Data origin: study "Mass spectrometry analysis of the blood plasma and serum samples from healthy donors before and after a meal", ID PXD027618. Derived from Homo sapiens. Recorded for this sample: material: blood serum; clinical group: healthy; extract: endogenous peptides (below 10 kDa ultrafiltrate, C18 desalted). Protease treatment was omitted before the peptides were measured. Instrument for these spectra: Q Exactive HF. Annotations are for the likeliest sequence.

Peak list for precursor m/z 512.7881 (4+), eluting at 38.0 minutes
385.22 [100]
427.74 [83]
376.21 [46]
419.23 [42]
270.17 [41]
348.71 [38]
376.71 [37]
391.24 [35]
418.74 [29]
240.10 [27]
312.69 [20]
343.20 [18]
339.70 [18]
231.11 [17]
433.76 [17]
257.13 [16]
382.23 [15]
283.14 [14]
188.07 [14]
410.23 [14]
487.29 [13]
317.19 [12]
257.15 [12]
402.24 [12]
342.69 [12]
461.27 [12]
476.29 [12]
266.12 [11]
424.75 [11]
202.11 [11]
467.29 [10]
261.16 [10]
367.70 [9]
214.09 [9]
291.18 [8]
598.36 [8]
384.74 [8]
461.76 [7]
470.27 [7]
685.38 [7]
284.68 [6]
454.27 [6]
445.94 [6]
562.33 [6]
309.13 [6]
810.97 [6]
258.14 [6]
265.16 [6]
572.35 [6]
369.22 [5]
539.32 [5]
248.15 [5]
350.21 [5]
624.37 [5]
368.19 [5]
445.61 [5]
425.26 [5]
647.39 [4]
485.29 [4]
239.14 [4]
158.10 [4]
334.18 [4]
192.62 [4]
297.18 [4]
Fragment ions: y9++ at 562.33, y11++ +GL at 647.39, y16++ at 810.97
Call: [Acetyl]-AEGKAGGAAGLFAKQVQKKF - about even